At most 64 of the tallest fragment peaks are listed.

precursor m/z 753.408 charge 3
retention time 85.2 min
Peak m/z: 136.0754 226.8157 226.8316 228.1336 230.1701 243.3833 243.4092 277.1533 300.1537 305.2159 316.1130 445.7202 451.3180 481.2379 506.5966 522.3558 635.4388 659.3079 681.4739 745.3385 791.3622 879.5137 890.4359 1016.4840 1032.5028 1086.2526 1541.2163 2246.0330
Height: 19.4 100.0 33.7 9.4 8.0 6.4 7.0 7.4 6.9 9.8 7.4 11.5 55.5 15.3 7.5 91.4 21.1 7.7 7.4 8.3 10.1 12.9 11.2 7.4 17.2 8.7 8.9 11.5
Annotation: 522.3558: y2, 451.3180: y1, 635.4388: y3, 136.0754: imm. Y, 1032.5028: b10, 879.5137: y5, 890.4359: b8, 791.3622: b7, 305.2159: cleaved tag, 228.1336: b2, 277.1533: internal-YL, 316.1130: internal-ADE, 300.1537: internal-LAD
Top hit: VQNASYQVAAYLADEIAK(tmtpro)
Reliability: 90%
Modifications: a TMTpro tag on K18 | Elemental formula: C95[13C]7H161N23[15N]2O32 | Monoisotopic mass: 2257.1915 Da | Share of listed intensity explained: 53% | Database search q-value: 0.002 | Precursor neutral mass: 2257.202 Da

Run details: Protease: trypsin. Mass spectrometer: Orbitrap Fusion Lumos.